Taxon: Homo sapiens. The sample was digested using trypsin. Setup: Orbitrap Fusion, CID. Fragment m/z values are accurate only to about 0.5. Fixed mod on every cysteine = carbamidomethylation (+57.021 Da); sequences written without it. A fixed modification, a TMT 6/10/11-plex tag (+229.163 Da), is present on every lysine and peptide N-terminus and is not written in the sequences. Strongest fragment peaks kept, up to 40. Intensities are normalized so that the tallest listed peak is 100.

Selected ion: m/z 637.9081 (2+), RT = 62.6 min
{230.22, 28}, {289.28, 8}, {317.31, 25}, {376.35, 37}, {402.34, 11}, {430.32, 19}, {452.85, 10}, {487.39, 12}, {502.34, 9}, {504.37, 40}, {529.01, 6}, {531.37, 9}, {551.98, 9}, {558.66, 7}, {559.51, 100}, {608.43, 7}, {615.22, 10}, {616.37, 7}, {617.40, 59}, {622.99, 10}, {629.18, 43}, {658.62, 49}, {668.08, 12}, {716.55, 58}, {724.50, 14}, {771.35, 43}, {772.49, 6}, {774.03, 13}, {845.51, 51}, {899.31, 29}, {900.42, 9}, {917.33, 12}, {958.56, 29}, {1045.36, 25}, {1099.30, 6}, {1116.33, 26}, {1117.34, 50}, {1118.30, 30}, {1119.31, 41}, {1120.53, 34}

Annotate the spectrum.
  376.35 y1+
  504.37 y2+
  617.40 y3+
  716.55 y4+
  845.51 y5+
  958.56 y6+
  317.31 b1+
  430.32 b2+
  559.51 b3+
  658.62 b4+
  771.35 b5+
  487.39 y2-NH3+
  289.28 a1+
  402.34 a2+
  531.37 a3+
  629.18 precursor-H2O++
  772.49 b5+ M+1

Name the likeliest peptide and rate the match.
{"SIEVLQK": 0.98}